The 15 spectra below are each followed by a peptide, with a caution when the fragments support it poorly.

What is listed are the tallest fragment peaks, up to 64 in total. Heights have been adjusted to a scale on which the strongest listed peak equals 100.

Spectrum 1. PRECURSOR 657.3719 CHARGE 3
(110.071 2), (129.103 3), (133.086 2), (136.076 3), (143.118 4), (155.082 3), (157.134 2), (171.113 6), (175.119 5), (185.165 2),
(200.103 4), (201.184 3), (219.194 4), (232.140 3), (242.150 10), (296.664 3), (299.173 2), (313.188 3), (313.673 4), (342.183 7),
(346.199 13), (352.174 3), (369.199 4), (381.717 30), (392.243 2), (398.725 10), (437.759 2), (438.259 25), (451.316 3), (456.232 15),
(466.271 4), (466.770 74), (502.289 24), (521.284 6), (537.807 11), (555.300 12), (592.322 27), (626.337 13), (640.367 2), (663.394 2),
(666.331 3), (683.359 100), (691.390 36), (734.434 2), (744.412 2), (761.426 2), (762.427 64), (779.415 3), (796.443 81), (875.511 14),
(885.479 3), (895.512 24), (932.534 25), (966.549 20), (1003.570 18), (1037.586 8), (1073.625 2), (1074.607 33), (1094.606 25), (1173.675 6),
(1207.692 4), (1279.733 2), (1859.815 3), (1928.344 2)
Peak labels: 110.07 is H immonium, 143.12 is int(AV-CO), 171.11 is int(AV), 175.12 is y1, 200.10 is int(GAA), 232.14 is y2, 242.15 is int(AVA), 299.17 is int(GAAV), 313.19 is int(ALGA), 313.67 is y6^2+, 342.18 is y7^2+, 352.17 is y3-NH3, 369.20 is y3, 392.24 is b1, 398.73 is y8^2+, 456.23 is y4, 521.28 is b2, 555.30 is y5, 592.32 is b3, 626.34 is y6, 663.39 is a4, 666.33 is y7-NH3, 683.36 is y7, 691.39 is b4, 734.43 is a5, 744.41 is b5-H2O, 762.43 is b5, 779.42 is y8-NH3, 796.44 is y8, 875.51 is b6, 895.51 is y9, 932.53 is b7, 966.55 is y10, 1003.57 is b8, 1037.59 is y11, 1074.61 is b9, 1094.61 is y12, 1173.68 is b10, 1207.69 is y13
Suggested sequence: (+304.21)-SEAVALGAAVLGAVSHGR selected as M+1 - 99%
Explained intensity: 73%
Observed mass: 1969.094 Da (M+1 peak)

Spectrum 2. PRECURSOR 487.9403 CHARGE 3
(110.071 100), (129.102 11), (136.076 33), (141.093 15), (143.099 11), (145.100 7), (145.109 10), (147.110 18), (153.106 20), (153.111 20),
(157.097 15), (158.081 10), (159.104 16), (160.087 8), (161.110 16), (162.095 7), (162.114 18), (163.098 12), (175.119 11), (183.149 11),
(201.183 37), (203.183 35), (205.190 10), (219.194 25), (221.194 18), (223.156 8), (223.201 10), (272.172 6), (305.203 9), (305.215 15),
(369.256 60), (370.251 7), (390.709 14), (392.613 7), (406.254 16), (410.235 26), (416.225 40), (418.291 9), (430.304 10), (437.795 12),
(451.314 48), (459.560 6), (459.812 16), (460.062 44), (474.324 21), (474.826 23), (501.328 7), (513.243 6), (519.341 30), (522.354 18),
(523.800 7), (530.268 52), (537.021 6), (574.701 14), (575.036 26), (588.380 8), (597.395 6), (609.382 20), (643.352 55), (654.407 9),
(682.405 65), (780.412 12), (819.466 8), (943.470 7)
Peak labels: 110.07 is H immonium, 136.08 is Y immonium, 160.09 is y3^2+, 175.12 is y1, 305.22 is intact tag, 390.71 is y7^2+, 406.25 is b1, 410.24 is b4^2+, 416.23 is y4, 501.33 is b2-H2O, 513.24 is y5-NH3, 519.34 is b2, 523.80 is b6^2+, 530.27 is y5, 643.35 is y6, 654.41 is a3, 682.41 is b3, 780.41 is y7, 819.47 is b4, 943.47 is y8
Suggested sequence: (+304.21)-TIYHLNPSGR - 99%
Precursor mass error: -3.5 ppm
Explained intensity: 42%
Observed mass: 1460.799 Da

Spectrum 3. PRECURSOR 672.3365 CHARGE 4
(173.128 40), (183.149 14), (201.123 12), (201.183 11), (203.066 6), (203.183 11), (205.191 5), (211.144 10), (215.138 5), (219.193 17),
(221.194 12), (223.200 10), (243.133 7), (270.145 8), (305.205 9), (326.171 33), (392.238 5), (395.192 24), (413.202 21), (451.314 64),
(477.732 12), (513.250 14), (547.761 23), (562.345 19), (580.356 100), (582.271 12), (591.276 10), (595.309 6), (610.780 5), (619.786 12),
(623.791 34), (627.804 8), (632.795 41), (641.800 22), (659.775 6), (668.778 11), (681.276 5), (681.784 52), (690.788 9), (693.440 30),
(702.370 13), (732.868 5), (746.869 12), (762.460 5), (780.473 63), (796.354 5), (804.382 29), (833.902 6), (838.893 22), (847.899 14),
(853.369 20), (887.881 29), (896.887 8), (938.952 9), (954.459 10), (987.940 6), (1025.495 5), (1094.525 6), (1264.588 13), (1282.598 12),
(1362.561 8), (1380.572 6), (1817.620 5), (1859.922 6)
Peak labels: nothing assigned
Suggested sequence: no reliable match
Observed mass: 2685.317 Da

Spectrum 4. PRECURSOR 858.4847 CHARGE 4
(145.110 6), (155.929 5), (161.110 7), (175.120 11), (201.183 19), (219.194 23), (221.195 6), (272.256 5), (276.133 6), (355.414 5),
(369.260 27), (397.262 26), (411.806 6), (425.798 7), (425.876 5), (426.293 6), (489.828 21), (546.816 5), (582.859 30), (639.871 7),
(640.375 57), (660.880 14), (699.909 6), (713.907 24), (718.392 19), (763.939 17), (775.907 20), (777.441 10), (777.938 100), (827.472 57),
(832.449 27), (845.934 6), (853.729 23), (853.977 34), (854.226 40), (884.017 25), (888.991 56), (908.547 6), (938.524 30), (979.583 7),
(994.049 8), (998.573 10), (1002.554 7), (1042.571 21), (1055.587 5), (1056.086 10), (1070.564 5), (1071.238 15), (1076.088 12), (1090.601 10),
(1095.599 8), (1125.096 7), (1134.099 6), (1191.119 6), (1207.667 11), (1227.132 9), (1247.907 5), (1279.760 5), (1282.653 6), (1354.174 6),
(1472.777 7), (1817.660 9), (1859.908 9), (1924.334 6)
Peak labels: 175.12 is y1, 276.13 is int(FQ), 369.26 is b1^2+, 397.26 is y4^2+, 425.80 is b2^2+, 426.29 is b2^2+ M+1, 489.83 is b3^2+, 582.86 is b5^2+, 640.38 is b6^2+, 660.88 is y9^2+, 713.91 is b7^2+, 718.39 is y10^2+, 775.91 is y11^2+, 777.94 is b8^2+, 827.47 is b9^2+, 832.45 is y12^2+, 853.73 is prec-H2O^4+, 853.98 is prec-NH3^4+, 854.23 is prec-NH3^4+ M+1, 884.02 is b10^2+, 888.99 is y13^2+, 908.55 is y5, 938.52 is y14^2+, 979.58 is y6, 994.05 is y15-NH3^2+, 1002.55 is y15^2+, 1055.59 is b13^2+, 1056.09 is b13^2+ M+1, 1076.09 is y16^2+, 1125.10 is y17-NH3^2+, 1191.12 is y18^2+, 1207.67 is y8, 1279.76 is b6
Suggested sequence: (+304.21)-K(+304.21)IQADDFQVLLDDINNADVSK(+304.21)R selected as M+1 - 99%
Explained intensity: 73%
Observed mass: 3429.910 Da (M+1 peak)

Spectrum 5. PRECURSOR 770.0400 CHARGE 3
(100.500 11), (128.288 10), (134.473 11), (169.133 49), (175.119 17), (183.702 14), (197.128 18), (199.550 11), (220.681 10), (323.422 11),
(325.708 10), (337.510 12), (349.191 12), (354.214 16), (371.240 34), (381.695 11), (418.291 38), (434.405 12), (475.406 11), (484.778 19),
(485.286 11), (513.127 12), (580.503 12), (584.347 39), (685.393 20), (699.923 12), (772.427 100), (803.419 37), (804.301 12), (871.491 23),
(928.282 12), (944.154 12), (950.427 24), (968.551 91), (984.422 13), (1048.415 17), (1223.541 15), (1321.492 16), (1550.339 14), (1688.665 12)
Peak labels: nothing assigned
Suggested sequence: no confident match
Observed mass: 2307.098 Da

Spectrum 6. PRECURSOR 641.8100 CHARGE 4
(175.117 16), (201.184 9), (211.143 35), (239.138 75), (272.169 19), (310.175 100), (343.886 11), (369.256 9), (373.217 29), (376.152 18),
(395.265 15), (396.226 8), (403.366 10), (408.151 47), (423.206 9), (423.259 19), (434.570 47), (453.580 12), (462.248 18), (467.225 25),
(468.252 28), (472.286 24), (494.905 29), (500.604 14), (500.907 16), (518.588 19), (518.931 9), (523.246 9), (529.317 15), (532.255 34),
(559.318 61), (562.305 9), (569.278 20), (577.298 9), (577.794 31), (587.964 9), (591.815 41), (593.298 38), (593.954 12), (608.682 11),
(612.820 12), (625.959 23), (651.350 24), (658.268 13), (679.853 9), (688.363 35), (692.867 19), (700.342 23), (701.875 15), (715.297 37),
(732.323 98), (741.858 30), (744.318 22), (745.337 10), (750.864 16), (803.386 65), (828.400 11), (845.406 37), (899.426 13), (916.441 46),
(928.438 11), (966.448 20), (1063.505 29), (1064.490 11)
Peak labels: 175.12 is y1, 272.17 is y2, 369.26 is b1^2+, 373.22 is y3, 376.15 is int(PYD), 467.23 is b6^3+, 472.29 is y4, 500.91 is b7^3+, 523.25 is y9-H2O^2+, 529.32 is b4-H3PO4^2+, 532.26 is y9^2+, 559.32 is y5, 625.96 is b10^3+, 651.35 is b6-H3PO4^2+, 688.36 is y6, 700.34 is b6^2+, 701.88 is b7-H3PO4^2+, 741.86 is b7-H2O^2+, 750.86 is b7^2+, 803.39 is y7, 966.45 is y8, 1063.51 is y9
Suggested sequence: (+304.21)-K(+304.21)NS(+79.97)HEDTPYDESVTPR selected as M+1 - 99%
Explained intensity: 35%
Observed mass: 2563.211 Da (M+1 peak)

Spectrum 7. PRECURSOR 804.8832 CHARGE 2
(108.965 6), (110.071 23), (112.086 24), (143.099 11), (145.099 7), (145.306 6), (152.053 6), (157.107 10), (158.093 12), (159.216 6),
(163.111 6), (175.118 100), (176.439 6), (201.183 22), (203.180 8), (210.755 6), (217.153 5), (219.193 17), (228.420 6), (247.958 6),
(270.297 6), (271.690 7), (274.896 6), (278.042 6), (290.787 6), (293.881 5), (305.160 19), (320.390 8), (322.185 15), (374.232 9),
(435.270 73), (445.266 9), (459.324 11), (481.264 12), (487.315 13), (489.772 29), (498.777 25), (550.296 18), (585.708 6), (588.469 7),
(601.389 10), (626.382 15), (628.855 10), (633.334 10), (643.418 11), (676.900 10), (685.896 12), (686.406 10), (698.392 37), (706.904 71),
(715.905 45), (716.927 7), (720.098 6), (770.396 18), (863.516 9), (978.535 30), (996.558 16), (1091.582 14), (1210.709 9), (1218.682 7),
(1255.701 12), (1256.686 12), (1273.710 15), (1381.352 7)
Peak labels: 110.07 is H immonium, 112.09 is R-NH3 immonium, 157.11 is y1-H2O, 158.09 is y1-NH3, 175.12 is y1, 305.16 is y2-NH3, 322.19 is y2, 435.27 is y3, 481.26 is b5-H3PO4^2+, 487.32 is b2-H3PO4, 550.30 is y4, 633.33 is y5-H3PO4, 643.42 is b3-H3PO4, 770.40 is y6-H3PO4
Suggested sequence: (+304.21)-S(+79.97)LRHT(+79.97)DLFR - 99%
Precursor mass error: -0.7 ppm
Explained intensity: 36%
Observed mass: 1607.752 Da

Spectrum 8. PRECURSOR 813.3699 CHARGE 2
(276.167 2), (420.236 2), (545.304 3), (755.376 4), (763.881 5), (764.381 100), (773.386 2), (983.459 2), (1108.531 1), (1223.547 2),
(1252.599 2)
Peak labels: nothing assigned
Suggested sequence: unknown
Observed mass: 1624.725 Da

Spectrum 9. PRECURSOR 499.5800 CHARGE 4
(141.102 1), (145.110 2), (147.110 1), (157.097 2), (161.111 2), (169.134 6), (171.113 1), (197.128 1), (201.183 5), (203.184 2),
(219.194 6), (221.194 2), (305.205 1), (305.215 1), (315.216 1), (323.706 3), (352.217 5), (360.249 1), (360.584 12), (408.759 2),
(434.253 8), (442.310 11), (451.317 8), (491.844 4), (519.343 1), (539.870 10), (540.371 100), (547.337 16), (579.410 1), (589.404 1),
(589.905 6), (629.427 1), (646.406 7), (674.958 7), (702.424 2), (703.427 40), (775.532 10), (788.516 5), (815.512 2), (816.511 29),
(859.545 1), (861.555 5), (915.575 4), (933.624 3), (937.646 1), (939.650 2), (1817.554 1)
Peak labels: 157.10 is int(VG), 169.13 is int(VP-CO), 171.11 is int(GL), 197.13 is int(VP), 305.22 is intact tag, 360.58 is y4^3+, 434.25 is b1, 442.31 is y2^2+, 451.32 is y1, 491.84 is y3^2+, 519.34 is a2, 540.37 is y4^2+, 547.34 is b2, 589.91 is y5^2+, 629.43 is int(PVK(+304.21)), 646.41 is b3, 674.96 is y7^2+, 703.43 is b4, 788.52 is a5, 816.51 is b5, 915.58 is b6
Suggested sequence: (+304.21)-ELVGLVPVK(+304.21)K(+304.21) selected as M+1 - 99%
Explained intensity: 78%
Observed mass: 1994.291 Da (M+1 peak)

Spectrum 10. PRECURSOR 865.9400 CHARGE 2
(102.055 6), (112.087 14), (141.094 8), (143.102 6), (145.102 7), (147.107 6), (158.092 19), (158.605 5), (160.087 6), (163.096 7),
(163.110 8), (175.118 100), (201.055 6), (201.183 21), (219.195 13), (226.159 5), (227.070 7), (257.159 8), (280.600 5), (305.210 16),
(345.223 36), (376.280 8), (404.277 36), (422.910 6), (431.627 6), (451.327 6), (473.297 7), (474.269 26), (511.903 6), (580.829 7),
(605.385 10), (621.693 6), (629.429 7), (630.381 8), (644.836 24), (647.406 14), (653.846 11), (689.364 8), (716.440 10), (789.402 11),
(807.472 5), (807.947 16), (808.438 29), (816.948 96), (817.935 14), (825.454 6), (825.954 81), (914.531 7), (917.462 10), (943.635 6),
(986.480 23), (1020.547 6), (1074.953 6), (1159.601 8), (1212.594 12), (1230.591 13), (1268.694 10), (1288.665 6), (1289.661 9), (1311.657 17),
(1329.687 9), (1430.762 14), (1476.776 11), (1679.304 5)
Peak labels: 102.06 is E immonium, 112.09 is R-NH3 immonium, 158.09 is y1-NH3, 175.12 is y1, 257.16 is y2-NH3, 305.21 is intact tag, 345.22 is y3, 376.28 is a1, 404.28 is b1, 473.30 is b2-H2O, 474.27 is y4, 630.38 is b3-NH3, 644.84 is b9-H3PO4^2+, 647.41 is b3, 716.44 is b4-H3PO4, 789.40 is y7, 816.95 is prec-H3PO4^2+, 917.46 is y8, 986.48 is y9-H3PO4, 1288.67 is b9-H3PO4, 1289.66 is b9-H3PO4 M+1
Suggested sequence: (+304.21)-VSRS(+79.97)QSVEEAVR - 98%
Precursor mass error: -0.7 ppm
Explained intensity: 52%
Observed mass: 1729.865 Da

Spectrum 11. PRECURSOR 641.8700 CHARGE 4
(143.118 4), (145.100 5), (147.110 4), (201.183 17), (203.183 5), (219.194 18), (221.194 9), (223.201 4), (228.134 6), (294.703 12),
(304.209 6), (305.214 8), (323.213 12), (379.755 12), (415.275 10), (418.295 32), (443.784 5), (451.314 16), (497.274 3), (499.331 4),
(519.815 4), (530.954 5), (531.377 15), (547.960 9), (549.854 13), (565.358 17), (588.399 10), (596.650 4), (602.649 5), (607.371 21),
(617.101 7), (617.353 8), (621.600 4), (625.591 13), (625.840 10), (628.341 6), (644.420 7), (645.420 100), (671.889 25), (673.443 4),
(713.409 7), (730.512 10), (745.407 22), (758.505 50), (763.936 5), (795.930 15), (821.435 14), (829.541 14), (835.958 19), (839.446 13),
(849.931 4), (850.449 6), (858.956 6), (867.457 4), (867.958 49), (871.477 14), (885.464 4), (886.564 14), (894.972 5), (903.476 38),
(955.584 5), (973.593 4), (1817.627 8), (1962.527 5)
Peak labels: 228.13 is int(IGG), 305.21 is intact tag, 418.30 is b1, 451.31 is y1, 497.27 is y7^3+, 499.33 is y3^2+, 530.95 is y8^3+, 531.38 is b2, 549.85 is y4^2+, 565.36 is y2, 588.40 is b3, 602.65 is y11^3+, 607.37 is y5^2+, 645.42 is b4, 671.89 is y6^2+, 713.41 is y7-CH4SO^2+, 730.51 is a5, 745.41 is y7^2+, 758.51 is b5, 763.94 is y8-CH4SO^2+, 795.93 is y8^2+, 829.54 is b6, 835.96 is y10-CH4SO^2+, 839.45 is y9^2+, 858.96 is y10-H2O^2+, 867.96 is y10^2+, 871.48 is y11-CH4SO^2+, 886.56 is b7, 903.48 is y11^2+, 955.58 is b8-H2O, 973.59 is b8
Suggested sequence: (+304.21)-IIGGIAGSTM(+15.99)EDTK(+304.21)NK(+304.21) selected as M+1 - 99%
Explained intensity: 70%
Observed mass: 2563.451 Da (M+1 peak)

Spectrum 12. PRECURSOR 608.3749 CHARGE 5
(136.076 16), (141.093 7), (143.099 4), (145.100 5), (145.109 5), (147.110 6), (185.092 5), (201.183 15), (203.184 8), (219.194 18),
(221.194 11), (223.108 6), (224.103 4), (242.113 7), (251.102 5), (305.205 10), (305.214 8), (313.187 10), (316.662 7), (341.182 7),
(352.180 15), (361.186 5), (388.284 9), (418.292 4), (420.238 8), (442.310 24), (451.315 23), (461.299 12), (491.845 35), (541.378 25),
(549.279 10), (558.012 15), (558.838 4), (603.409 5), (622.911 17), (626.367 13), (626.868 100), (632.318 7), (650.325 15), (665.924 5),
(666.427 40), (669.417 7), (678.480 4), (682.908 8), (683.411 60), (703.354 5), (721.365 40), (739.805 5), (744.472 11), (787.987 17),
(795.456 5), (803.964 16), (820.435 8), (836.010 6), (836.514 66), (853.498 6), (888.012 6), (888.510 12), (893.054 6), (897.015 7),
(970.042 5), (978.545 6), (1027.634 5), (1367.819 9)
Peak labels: 136.08 is Y immonium, 185.09 is int(PS), 223.11 is int(SY-CO), 224.10 is int(PSG-H2O), 242.11 is int(PSG), 251.10 is int(SY), 305.21 is intact tag, 341.18 is int(PSGV), 420.24 is b1, 442.31 is y2^2+, 451.32 is y1, 491.85 is y3^2+, 541.38 is y4^2+, 549.28 is b2, 558.01 is y10^3+, 603.41 is int(AVK(+304.21)), 622.91 is y5^2+, 626.87 is b6^2+, 632.32 is b3-H2O, 650.33 is b3, 666.43 is y6^2+, 683.41 is b7^2+, 703.35 is b4-H2O, 721.37 is b4, 739.81 is y12^3+, 744.47 is y8^2+, 787.99 is y9^2+, 795.46 is b10-NH3^2+, 803.96 is b10^2+, 820.44 is b5, 836.51 is y10^2+, 853.50 is b11^2+, 888.01 is b12-H2O^2+, 888.51 is b12-H2O^2+ M+1, 893.05 is y11^2+, 897.02 is b12^2+, 978.55 is b13^2+
Suggested sequence: (+304.21)-DETAVK(+304.21)LPSGVSYVVK(+304.21)K(+304.21) selected as M+1 - 99%
Explained intensity: 75%
Observed mass: 3036.838 Da (M+1 peak)

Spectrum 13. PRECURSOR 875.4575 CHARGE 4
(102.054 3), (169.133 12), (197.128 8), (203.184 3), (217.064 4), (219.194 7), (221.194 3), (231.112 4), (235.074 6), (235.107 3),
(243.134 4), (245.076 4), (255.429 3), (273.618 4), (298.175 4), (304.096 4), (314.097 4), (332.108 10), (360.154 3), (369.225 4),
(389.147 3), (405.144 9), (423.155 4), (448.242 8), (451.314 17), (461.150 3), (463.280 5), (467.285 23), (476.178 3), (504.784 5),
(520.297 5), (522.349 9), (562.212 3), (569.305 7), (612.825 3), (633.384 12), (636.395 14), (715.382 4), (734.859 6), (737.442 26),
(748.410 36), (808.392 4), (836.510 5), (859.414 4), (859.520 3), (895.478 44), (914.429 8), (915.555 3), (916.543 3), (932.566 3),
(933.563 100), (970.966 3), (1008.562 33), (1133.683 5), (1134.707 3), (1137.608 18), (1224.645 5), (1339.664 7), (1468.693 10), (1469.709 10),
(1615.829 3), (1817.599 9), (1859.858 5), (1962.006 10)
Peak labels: 102.05 is E immonium, 169.13 is int(PV-CO), 197.13 is int(PV), 217.06 is int(SM(+15.99)-H2O), 235.07 is int(SM(+15.99)), 243.13 is int(IE), 245.08 is int(DE), 298.18 is int(SIP), 314.10 is int(ESD-H2O), 332.11 is int(ESD), 369.23 is y4^2+, 423.16 is int(TSM(+15.99)S), 451.31 is y1, 461.15 is int(ESDE), 463.28 is b2, 467.29 is y6^2+, 520.30 is b3, 522.35 is y2, 633.38 is b4, 636.40 is y3, 737.44 is y4, 748.41 is b5, 836.51 is y5, 895.48 is b6, 915.56 is y6-H2O, 916.54 is y6-NH3, 933.56 is y6, 1008.56 is b7, 1133.68 is y8, 1137.61 is b8, 1224.65 is b9, 1339.66 is b10, 1468.69 is b11, 1469.71 is b11 M+1
Suggested sequence: (+304.21)-SAGIDFIESDEFTELATSM(+15.99)SIPVTNAK(+304.21) selected as M+1 - 99%
Explained intensity: 77%
Observed mass: 3497.801 Da (M+1 peak)

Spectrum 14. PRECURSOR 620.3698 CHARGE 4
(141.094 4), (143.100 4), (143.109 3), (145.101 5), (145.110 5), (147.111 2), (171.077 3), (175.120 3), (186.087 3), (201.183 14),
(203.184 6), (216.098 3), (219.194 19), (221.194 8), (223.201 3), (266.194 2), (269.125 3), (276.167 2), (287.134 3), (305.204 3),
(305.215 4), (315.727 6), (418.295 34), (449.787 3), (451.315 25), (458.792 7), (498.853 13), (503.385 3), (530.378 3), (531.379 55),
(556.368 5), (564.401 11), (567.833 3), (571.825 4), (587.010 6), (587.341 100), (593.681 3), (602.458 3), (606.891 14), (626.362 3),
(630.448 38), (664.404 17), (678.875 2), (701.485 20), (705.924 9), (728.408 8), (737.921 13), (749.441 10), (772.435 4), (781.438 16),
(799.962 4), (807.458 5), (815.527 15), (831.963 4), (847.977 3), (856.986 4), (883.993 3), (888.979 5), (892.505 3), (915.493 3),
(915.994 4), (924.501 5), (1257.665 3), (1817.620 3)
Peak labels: 186.09 is int(AN), 216.10 is int(NT), 269.13 is int(ANT-H2O), 287.13 is int(ANT), 305.22 is intact tag, 418.30 is b1, 451.32 is y1, 498.85 is y3^2+, 503.39 is a2, 531.38 is b2, 556.37 is y4^2+, 564.40 is y2, 602.46 is a3, 606.89 is y5^2+, 630.45 is b3, 664.40 is y6^2+, 701.49 is b4, 705.92 is y7-CH4SO^2+, 737.92 is y7^2+, 749.44 is y8-CH4SO^2+, 772.44 is y8-H2O^2+, 781.44 is y8^2+, 799.96 is y9-CH4SO^2+, 815.53 is b5, 831.96 is y9^2+, 856.99 is y10-CH4SO^2+, 888.98 is y10^2+, 892.51 is y11-CH4SO^2+, 915.49 is y11-H2O^2+, 915.99 is y11-NH3^2+, 924.50 is y11^2+
Suggested sequence: (+304.21)-ILVANTSM(+15.99)DTDK(+304.21)IK(+304.21) selected as M+1 - 99%
Explained intensity: 58%
Observed mass: 2477.450 Da (M+1 peak)

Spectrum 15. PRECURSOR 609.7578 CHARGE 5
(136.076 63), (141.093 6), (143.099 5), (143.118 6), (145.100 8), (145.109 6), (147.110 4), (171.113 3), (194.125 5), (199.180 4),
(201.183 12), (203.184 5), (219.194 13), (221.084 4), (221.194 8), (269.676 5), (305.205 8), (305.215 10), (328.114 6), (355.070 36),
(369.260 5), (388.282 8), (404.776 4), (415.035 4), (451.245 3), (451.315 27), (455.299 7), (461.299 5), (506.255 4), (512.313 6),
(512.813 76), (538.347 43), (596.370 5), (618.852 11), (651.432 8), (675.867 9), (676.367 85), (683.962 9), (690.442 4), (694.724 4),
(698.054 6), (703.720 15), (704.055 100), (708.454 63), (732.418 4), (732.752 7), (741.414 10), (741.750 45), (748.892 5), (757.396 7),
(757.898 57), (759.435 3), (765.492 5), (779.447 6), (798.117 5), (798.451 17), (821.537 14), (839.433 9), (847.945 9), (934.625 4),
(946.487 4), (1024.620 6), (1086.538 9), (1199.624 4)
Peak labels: 136.08 is Y immonium, 143.12 is int(LG-CO), 171.11 is int(LG), 269.68 is y2^2+, 305.22 is intact tag, 328.11 is int(DPD), 369.26 is b1^2+, 404.78 is b2^2+, 451.32 is y1, 455.30 is b3^2+, 512.81 is b4^2+, 538.35 is y2, 596.37 is int(YK(+304.21)), 618.85 is b6^2+, 651.43 is y3, 676.37 is b7^2+, 683.96 is y7^2+, 690.44 is y4-H2O, 704.06 is b10^3+, 708.45 is y4, 741.75 is b11^3+, 748.89 is b8-H2O^2+, 757.90 is b8^2+, 759.44 is int(YYK(+304.21)), 765.49 is y8^2+, 779.45 is b12^3+, 798.45 is b13^3+, 821.54 is y5, 839.43 is b9^2+, 934.63 is y6, 1024.62 is b4, 1086.54 is int(PDDYYK(+304.21))
Suggested sequence: (+304.21)-K(+304.21)ATDPDDYYK(+304.21)LLGLSK(+304.21) selected as M+1 - 99%
Explained intensity: 75%
Observed mass: 3043.753 Da (M+1 peak)

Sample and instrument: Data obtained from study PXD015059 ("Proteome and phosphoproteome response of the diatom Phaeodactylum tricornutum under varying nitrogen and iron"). Material from Phaeodactylum tricornutum was analysed. The instrument in this experiment was LTQ Orbitrap Velos.